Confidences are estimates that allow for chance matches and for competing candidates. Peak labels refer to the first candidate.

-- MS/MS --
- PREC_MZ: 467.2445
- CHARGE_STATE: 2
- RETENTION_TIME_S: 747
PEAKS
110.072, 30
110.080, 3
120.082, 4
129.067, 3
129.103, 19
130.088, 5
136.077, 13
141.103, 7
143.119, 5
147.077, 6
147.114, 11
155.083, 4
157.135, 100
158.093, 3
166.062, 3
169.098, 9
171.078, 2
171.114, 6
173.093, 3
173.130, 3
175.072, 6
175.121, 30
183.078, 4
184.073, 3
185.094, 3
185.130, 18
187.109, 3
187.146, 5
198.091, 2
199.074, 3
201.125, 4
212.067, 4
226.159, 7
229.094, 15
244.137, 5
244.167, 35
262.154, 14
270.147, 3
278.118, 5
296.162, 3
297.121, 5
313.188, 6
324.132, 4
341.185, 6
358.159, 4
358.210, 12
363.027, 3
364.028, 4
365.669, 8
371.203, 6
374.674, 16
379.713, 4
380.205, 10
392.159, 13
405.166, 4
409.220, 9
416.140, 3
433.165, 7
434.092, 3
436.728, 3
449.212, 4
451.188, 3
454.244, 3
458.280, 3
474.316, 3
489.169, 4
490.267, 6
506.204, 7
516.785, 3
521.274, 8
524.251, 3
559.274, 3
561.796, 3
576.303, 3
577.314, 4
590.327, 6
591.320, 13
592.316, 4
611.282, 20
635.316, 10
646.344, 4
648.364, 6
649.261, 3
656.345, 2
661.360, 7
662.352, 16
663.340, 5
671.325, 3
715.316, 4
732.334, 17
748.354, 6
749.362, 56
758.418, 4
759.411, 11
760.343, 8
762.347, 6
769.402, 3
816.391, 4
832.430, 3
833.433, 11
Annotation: 147.114 [y1 +K] | 244.167 [y2 +P] | 358.210 [y3 +N] | 521.274 [y4 +Y] | 635.316 [y5 +N] | 749.362 [y6 +N] | 185.130 [b2 +AI] | 129.103 [y1-H2O] | 130.088 [y1-NH3] | 341.185 [y3-NH3] | 732.334 [y6-NH3] | 157.135 [a2] | 392.159 [int NNY] | 506.204 [int NNYN] | 136.077 [Y immonium]
Candidate: AINNYNPK
Posterior probability: 99%
Other contenders: none
Mods: none
Formula: C41H64N12O13
Calculated mass: 932.4716 Da
Precursor mass error: +3.1 ppm
Share of listed intensity explained: 40%
Bond coverage: 6 of 7
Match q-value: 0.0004
Organism: Homo sapiens

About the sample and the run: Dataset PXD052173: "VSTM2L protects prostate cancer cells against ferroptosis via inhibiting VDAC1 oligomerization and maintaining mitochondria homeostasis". The sample derives from Homo sapiens. The study asks how VSTM2L regulates ferroptosis in prostate cancer cells through VDAC1. Flag-tagged VDAC1 or VSTM2L was immunoprecipitated from overexpressing LNCaP cells and co-precipitated proteins were identified by mass spectrometry. Recorded for this sample: strain: LNCaP; material: cells; health: prostate cancer; genotype: overexpression of Flag-VDAC1; treatment: anti-Flag pull-down of VDAC1; extract: anti-Flag immunoprecipitate, gel bands. Digestion enzyme: trypsin. Peptides were fragmented with HCD and the spectra were recorded on Q Exactive HF.